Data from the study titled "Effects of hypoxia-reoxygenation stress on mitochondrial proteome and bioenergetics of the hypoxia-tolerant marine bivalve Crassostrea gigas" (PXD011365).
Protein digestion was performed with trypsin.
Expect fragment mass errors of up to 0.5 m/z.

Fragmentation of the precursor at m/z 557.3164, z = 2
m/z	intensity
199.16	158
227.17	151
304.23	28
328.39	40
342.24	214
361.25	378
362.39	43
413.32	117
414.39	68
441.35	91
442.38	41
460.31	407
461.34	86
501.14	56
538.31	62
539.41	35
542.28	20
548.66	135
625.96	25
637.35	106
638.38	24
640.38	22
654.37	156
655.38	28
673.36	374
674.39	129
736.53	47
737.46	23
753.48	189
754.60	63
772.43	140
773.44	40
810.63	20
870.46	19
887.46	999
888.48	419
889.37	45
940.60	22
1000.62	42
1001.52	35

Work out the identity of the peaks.
a2 (199.16), b2 (227.17), y2 (304.23), b3 (342.24), y3 (361.25), y3+i (362.39), a4 (413.32), b4 (441.35), y4 (460.31), y4+i (461.34), b5-NH3 (538.31), y5-NH3 (542.28), precursor-H2O(2+) (548.66), b6-NH3 (637.35), b6-NH3+i (638.38), b6 (654.37), y6 (673.36), y6+i (674.39), b7-NH3 (736.53), b7-NH3+i (737.46), b7 (753.48), b7+i (754.60), y7 (772.43), y7+i (773.44), b8 (810.63), y8-NH3 (870.46), y8 (887.46), y8+i (888.48), y9 (1000.62)

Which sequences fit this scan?
ILDVNVVGER - 0.99